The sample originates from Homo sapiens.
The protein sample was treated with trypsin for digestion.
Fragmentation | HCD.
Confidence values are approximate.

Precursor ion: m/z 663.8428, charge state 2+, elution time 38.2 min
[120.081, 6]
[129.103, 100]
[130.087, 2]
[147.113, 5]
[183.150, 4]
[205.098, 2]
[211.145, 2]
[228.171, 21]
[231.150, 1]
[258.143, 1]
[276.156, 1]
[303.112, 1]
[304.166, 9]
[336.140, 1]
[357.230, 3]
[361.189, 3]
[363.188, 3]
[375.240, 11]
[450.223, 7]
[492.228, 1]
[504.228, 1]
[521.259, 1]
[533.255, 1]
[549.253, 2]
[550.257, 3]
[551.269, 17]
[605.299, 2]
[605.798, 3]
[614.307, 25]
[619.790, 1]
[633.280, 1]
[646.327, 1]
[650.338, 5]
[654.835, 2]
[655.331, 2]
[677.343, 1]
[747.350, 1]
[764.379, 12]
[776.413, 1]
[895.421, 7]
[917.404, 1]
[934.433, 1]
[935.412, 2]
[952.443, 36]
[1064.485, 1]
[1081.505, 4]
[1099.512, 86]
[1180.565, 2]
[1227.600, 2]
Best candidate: VKFGMNVTSSEK, 99%
Monoisotopic mass: 1325.6649 Da
Mass error: +4.6 ppm
Backbone bonds with an ion: 11 of 11
Source protein: Phosphatidylinositol-3,5-bisphosphate 3-phosphatase MTMR14 (MTMR14, Q8NCE2)
Position in protein: 221-232
Stretches of unproven order: none
Fragment ions:
120.081,F immonium
129.103,y1-H2O
130.087,y1-NH3
147.113,y1
205.098,int(FG)
211.145,b2-NH3
228.171,b2
258.143,y2-H2O
276.156,y2
303.112,int(GMN)
336.140,int(FGM)
357.230,b3-H2O
363.188,y3
375.240,b3
450.223,y4
533.255,y5-H2O
550.257,y10 2+
551.269,y5
605.299,y11-H2O 2+
605.798,y11-NH3 2+
614.307,y11 2+
650.338,y6
654.835,p-H2O 2+
655.331,p-NH3 2+
677.343,b6
747.350,y7-NH3
764.379,y7
776.413,b7
895.421,y8
934.433,y9-H2O
935.412,y9-NH3
952.443,y9
1081.505,y10-H2O
1099.512,y10
1180.565,b11
1227.600,y11